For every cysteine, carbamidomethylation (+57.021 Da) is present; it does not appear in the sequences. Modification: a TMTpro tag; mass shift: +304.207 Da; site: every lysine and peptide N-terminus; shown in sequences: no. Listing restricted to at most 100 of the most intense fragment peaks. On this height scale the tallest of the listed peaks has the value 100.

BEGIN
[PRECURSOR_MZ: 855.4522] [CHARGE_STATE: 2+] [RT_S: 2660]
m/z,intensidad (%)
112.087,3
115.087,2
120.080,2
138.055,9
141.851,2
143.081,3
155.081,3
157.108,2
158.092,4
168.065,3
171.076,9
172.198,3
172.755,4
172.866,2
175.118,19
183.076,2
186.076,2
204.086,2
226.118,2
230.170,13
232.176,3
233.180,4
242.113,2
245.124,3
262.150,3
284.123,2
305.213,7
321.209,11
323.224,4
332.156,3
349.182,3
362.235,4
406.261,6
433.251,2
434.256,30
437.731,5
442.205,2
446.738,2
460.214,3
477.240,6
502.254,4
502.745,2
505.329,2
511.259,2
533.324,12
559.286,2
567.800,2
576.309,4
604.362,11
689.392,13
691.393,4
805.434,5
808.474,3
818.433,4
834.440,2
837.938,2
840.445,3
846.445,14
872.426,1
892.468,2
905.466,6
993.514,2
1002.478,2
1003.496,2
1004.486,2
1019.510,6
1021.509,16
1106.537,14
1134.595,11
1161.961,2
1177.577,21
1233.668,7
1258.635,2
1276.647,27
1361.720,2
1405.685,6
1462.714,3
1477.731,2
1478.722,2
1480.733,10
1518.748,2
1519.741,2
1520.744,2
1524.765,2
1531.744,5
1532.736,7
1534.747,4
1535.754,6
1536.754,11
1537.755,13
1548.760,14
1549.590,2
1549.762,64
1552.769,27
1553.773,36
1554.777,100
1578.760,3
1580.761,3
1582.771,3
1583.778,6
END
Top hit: EVASNSELVQSSR (very strong)
Modifications: only the fixed ones
Chemical formula: C64[13C]7H121N19[15N]2O27
Theoretical neutral mass: 1708.8916 Da
Precursor error: -1.0 ppm
Explained intensity: 39%
Bond coverage: 12 of 12
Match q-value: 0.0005
Order taken from the database: none
Annotated peaks:
| m/z | ion |
|---|---|
| 175.118 | y1 |
| 262.150 | y2 |
| 349.182 | y3 |
| 477.240 | y4 |
| 576.309 | y5 |
| 689.392 | y6 |
| 818.433 | y7 |
| 905.466 | y8 |
| 1019.510 | y9 |
| 1106.537 | y10 |
| 1177.577 | y11 |
| 1276.647 | y12 |
| 434.256 | b1 |
| 533.324 | b2 |
| 604.362 | b3 |
| 691.393 | b4 |
| 805.434 | b5 |
| 892.468 | b6 |
| 1021.509 | b7 |
| 1134.595 | b8 |
| 1233.668 | b9 |
| 1361.720 | b10 |
| 157.108 | y1-H2O |
| 158.092 | y1-NH3 |
| 245.124 | y2-NH3 |
| 332.156 | y3-NH3 |
| 460.214 | y4-NH3 |
| 559.286 | y5-NH3 |
| 1002.478 | y9-NH3 |
| 1258.635 | y12-H2O |
| 1003.496 | b7-H2O |
| 1004.486 | b7-NH3 |
| 1518.748 | b12-NH3 |
| 406.261 | a1 |
| 505.329 | a2 |
| 993.514 | a7 |
| 846.445 | precursor-H2O²⁺ |
| 112.087 | imm R-NH3 |
| 305.213 | cleaved tag |
| 1519.741 | b12-NH3 iso1 |
| 1520.744 | b12-NH3 iso2 |

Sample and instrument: The analysed material came from Homo sapiens. Protein digestion was performed with trypsin. Instrument used: Orbitrap Exploris 480. Fragmentation used: HCD.